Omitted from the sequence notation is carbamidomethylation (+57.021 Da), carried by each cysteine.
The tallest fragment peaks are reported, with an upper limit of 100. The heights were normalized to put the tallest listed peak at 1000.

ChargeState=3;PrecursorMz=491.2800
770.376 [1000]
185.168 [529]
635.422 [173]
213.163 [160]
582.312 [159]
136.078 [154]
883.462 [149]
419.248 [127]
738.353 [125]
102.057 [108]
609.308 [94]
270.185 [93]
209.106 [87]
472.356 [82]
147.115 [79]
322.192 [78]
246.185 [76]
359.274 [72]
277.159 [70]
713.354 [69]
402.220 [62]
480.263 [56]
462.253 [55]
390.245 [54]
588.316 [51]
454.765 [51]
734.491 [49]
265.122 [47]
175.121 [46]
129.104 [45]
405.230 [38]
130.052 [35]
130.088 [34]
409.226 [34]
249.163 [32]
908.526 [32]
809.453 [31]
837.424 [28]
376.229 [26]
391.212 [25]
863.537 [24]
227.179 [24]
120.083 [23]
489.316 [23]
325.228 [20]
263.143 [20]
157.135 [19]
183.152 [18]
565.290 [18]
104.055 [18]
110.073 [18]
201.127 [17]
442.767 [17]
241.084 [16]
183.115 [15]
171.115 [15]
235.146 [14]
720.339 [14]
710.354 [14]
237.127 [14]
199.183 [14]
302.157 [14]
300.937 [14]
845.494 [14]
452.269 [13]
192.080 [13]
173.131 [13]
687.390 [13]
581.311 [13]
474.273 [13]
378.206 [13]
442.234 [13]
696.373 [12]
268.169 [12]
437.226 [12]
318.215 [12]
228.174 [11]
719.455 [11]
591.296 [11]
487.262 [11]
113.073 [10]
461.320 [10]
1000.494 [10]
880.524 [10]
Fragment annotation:
mz,ion
147.115,y1 +K
246.185,y2 +V
359.274,y3 +L
472.356,y4 +L
635.422,y5 +Y
318.215,y5^2
734.491,y6 +V
863.537,y7 +E
209.106,b2 +AH
322.192,b3 +L
409.226,b4 +S
480.263,b5 +A
609.308,b6 +E
738.353,b7 +E
837.424,b8 +V
1000.494,b9 +Y
129.104,y1-H2O
130.088,y1-NH3
228.174,y2-H2O
391.212,b4-H2O
462.253,b5-H2O
591.296,b6-H2O
720.339,b7-H2O
452.269,a5
581.311,a6
710.354,a7
376.229,internal VYL
390.245,internal YLL
489.316,internal VYLL
102.057,Imm-E
110.073,Imm-H
136.078,Imm-Y
Likeliest peptide: AHLSAEEVYLLVK, 90%
Chemical formula: C68H110N16O20
Calculated mass: 1470.8082 Da
Precursor error: +6.7 ppm
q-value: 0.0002
Protein match: Transcriptional regulator for iron transport and metabolism (fur, A0A1D2LIJ0)
Position in protein: 36-48
Taxon: Brochothrix thermosphacta
Precursor neutral mass: 1470.818 Da
Order not shown by the fragments: A1-H2
Probably mixed in: VLGMYPFR [z=2] - y1 175.121, b2 213.163, b3 270.185, y3 419.248, y4 582.312, y5 713.354, y6 770.376, y7 883.462

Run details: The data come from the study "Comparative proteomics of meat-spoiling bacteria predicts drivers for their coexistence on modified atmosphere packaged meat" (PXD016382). The sample: material: bacterial cells; medium: meat simulation medium; time: exponential growth phase. Digestion of the proteins employed trypsin. MS2 spectra: HCD, acquired on Q Exactive HF-X.